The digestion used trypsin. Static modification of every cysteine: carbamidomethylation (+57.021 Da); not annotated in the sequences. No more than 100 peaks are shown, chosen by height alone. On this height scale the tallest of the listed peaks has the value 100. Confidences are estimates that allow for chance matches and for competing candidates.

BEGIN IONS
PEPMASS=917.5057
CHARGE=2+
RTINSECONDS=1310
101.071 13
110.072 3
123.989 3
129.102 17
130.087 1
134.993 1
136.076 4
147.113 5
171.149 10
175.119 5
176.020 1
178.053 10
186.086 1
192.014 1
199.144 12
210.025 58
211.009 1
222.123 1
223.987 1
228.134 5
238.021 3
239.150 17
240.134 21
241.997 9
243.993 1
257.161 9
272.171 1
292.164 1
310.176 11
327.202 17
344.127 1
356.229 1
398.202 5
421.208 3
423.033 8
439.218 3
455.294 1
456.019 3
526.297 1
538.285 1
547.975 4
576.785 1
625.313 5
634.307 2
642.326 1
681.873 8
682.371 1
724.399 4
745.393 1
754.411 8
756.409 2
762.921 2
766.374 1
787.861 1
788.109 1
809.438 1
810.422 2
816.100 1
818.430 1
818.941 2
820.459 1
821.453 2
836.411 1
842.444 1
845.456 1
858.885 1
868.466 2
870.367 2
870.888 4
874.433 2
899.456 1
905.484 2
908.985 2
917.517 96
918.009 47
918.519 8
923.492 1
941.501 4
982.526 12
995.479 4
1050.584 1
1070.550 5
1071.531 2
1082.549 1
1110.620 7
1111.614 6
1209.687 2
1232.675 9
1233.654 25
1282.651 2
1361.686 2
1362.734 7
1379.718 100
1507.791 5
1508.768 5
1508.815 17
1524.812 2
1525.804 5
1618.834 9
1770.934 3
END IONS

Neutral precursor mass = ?
1832.997 Da, where the mass equals 2 times (m/z − 1.00728).

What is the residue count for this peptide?
16 residues long.

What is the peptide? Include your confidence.
VVQKPGDKPFISVEYK (confidence 0.99)

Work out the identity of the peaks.
1379.718  y12
129.102  y1-H2O
327.202  b3
101.071  imm Q
982.526  y8
199.144  b2
310.176  y2
171.149  a2
257.161  internal QK
1618.834  y14-NH3
754.411  y13++
1110.620  y9
625.313  y5
398.202  internal KPGD
147.113  y1
1507.791  y13
228.134  internal VQ
136.076  imm Y
724.399  b7
439.218  y3
421.208  y3-H2O
1282.651  y11
908.985  precursor-NH3++
1361.686  y12-H2O
762.921  b14++
1209.687  b11
809.438  y14-H2O++
818.430  y14++
538.285  y4
130.087  y1-NH3
745.393  y13-H2O++
455.294  b4
642.326  internal PGDKPF
356.229  internal VQK
292.164  y2-H2O

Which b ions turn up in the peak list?
b2, b3, b4, b7, b11 and b14.

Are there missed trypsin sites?
Missed sites: 0.

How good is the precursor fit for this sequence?
The m/z should be 917.5091 in theory, so the error is -3.7 ppm.